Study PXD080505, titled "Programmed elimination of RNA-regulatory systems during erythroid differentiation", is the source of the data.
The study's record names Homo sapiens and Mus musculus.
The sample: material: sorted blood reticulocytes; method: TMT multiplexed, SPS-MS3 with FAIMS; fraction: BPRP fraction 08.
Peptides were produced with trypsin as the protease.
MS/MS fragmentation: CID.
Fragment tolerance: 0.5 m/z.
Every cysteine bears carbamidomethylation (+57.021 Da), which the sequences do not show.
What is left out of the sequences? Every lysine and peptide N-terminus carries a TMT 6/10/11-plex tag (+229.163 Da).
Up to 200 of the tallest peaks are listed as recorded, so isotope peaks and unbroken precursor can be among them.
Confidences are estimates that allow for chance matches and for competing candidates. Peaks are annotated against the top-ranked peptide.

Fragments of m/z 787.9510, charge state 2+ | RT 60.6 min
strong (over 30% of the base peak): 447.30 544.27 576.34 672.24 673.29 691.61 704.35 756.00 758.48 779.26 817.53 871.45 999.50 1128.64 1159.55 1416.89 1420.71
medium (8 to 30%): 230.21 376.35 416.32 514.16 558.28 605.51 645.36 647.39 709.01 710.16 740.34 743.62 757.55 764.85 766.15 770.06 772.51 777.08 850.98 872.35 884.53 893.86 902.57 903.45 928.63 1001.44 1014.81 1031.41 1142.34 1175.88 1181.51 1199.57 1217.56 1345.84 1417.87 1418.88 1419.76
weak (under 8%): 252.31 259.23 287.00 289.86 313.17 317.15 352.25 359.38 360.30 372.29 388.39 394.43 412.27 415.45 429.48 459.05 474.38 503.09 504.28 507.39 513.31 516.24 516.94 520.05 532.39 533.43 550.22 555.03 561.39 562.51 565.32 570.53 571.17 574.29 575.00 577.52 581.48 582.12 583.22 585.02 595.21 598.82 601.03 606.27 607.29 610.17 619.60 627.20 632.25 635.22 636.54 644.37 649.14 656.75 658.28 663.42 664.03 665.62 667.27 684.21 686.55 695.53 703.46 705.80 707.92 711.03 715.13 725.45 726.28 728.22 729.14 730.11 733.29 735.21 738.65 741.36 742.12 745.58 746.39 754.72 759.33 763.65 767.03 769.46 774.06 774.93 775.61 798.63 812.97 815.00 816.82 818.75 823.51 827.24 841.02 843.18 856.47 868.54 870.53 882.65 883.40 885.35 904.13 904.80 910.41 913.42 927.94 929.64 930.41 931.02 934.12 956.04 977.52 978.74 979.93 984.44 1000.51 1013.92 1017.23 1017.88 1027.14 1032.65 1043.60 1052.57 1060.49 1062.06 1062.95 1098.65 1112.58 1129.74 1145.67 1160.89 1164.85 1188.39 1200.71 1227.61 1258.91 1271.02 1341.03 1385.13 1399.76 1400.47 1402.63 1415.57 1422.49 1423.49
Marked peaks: 999.50 (b6) | 576.34 (y3) | 691.61 (y4) | 779.26 (prec-H2O++) | 1128.64 (b7) | 544.27 (b2) | 672.24 (b3) | 447.30 (y2) | 1159.55 (y8) | 1031.41 (y7) | 376.35 (y1) | 903.45 (y6) | 1199.57 (b8) | 884.53 (b5) | 416.32 (b1) | 1181.51 (b8-H2O) | 558.28 (y3-H2O) | 1200.71 (b8 isotope) | 885.35 (b5 isotope) | 1000.51 (b6 isotope) | 644.37 (a3) | 1129.74 (b7 isotope) | 577.52 (y3 isotope)
Putative peptide: WQQLVDEAK (confidence 0.99)
Chemical formula: C66[13C]8H117N15[15N]2O20
Precursor mass error: +0.3 ppm
Explained intensity: 33%
Backbone bonds with an ion: 7 of 8
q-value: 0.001
Measured neutral mass: 1573.887 Da